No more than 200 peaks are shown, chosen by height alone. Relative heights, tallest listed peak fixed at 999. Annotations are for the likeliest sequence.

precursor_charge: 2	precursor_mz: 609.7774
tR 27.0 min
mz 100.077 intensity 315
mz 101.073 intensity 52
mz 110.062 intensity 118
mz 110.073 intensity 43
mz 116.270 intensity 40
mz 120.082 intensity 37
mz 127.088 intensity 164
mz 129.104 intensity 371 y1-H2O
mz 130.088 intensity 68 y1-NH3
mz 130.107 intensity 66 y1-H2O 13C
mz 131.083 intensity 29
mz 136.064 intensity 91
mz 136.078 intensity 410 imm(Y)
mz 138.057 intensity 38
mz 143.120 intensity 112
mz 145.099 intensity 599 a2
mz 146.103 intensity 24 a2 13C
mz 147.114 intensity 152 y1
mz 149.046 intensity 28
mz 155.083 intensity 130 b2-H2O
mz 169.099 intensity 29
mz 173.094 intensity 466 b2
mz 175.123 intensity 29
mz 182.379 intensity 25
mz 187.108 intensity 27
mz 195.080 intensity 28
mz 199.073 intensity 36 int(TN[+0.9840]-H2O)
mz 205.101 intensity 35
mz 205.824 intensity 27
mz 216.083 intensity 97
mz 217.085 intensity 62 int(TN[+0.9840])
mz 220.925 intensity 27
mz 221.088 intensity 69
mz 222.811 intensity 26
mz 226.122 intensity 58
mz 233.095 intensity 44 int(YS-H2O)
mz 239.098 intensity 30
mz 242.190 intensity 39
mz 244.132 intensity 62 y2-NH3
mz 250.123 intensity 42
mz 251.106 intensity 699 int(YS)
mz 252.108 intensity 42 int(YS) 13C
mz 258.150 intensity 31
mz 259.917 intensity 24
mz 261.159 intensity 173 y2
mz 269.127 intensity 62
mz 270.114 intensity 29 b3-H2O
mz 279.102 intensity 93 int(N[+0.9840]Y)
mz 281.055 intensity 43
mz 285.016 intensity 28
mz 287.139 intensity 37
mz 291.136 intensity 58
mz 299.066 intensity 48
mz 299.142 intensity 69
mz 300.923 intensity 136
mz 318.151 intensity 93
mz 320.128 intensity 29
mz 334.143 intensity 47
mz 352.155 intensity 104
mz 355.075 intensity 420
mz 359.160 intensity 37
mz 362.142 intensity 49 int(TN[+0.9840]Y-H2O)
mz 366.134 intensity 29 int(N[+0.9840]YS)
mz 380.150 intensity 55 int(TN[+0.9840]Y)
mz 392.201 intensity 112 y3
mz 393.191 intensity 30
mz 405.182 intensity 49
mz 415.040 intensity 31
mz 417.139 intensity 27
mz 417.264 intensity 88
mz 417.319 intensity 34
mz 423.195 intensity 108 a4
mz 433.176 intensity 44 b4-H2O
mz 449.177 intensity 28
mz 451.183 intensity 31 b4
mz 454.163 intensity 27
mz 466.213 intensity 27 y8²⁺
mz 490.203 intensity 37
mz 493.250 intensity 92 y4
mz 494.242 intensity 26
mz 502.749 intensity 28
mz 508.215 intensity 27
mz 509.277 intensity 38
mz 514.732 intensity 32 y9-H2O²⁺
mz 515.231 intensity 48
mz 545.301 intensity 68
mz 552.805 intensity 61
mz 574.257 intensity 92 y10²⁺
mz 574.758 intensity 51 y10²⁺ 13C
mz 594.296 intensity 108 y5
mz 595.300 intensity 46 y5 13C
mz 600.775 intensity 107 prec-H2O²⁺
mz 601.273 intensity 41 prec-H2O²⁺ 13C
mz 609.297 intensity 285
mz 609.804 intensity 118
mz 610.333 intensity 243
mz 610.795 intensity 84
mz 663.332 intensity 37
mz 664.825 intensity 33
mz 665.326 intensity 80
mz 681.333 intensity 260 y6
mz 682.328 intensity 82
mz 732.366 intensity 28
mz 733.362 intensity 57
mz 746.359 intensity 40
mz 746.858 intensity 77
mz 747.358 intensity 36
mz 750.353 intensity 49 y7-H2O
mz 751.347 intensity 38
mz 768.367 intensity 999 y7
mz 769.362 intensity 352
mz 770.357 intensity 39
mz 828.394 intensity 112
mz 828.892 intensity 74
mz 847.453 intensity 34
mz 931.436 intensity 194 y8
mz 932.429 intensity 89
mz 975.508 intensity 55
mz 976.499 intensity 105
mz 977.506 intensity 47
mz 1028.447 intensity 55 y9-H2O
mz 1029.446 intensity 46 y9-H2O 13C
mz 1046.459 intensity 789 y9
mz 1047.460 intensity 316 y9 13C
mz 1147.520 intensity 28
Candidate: ATN[+0.9840]YSSTTMNK
Match probability: 0.99
Theoretical neutral mass: 1217.5234 Da; Share of listed intensity explained: 56%; Bond coverage: 10 of 10; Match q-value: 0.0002; Measured neutral mass: 1217.540 Da; Order not shown by the fragments: none

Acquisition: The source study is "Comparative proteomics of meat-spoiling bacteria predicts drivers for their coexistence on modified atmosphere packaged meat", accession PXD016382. The sample: material: bacterial cells; medium: meat simulation medium; time: exponential growth phase. The digestion used trypsin. Data were collected with HCD fragmentation on Q Exactive HF-X.